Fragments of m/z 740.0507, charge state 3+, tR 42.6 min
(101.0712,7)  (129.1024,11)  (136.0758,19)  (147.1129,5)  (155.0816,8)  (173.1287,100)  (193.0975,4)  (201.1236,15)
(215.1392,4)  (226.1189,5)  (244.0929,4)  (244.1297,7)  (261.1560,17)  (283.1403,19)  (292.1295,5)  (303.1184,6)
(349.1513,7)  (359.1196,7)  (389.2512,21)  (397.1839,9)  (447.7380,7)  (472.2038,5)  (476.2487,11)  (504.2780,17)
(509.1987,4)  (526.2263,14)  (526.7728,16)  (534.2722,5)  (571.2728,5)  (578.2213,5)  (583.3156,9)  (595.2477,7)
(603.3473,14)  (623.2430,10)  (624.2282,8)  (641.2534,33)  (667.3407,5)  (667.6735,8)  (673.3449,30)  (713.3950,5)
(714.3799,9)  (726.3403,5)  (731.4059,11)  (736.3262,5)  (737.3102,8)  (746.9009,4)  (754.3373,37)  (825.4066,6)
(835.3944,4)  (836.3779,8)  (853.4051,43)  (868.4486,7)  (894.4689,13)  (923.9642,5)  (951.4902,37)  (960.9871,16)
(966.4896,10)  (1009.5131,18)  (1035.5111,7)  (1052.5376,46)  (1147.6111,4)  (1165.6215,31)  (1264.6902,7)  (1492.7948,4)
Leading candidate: SLPGQNEDLVLTGYQVDKNK
Estimated probability: 99%
Modified residues: none
Calculated monoisotopic mass: 2217.1277 Da
Precursor error: +1.1 ppm
Explained intensity: 77%
Cleavages seen: 15 of 19
Species: Homo sapiens
Observed mass: 2217.130 Da
Order taken from the database: S1-L2, G4-Q5, N6-E7, D8-L9
Marked peaks: immonium Q = 101.0712, y(1)-H2O = 129.1024, immonium Y = 136.0758, y(1) = 147.1129, internal PG = 155.0816, a(2) = 173.1287, b(2) = 201.1236, internal LT = 215.1392, internal NE = 244.0929, y(2)-NH3 = 244.1297, y(2) = 261.1560, internal PGQ = 283.1403, internal YQ = 292.1295, internal GYQ = 349.1513, internal NED = 359.1196, y(3) = 389.2512, internal PGQN = 397.1839, y(7)²⁺ = 447.7380, internal NEDL = 472.2038, y(8)²⁺ = 476.2487, y(4) = 504.2780, internal PGQNE = 526.2263, y(9)²⁺ = 526.7728, y(10)²⁺ = 583.3156, y(5) = 603.3473, internal PGQNED = 641.2534, y(18)³⁺ = 673.3449, y(6)-H2O = 713.3950, y(6)-NH3 = 714.3799, b(7) = 726.3403, y(6) = 731.4059, y(13)²⁺ = 746.9009, y(15)²⁺ = 868.4486, y(7) = 894.4689, y(16)-NH3²⁺ = 923.9642, y(8) = 951.4902, y(17)²⁺ = 960.9871, y(18)²⁺ = 1009.5131, b(10)-H2O = 1035.5111, y(9) = 1052.5376, y(10)-H2O = 1147.6111, y(10) = 1165.6215, y(11) = 1264.6902, y(13) = 1492.7948

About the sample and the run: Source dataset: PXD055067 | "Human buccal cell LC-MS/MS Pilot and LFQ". Taxonomy: Homo sapiens. Recorded for this sample: material: buccal epithelial cells; clinical group: healthy control. Enzymatic digestion was performed using trypsin. Tandem mass spectra were obtained on Q Exactive HF-X by means of HCD fragmentation.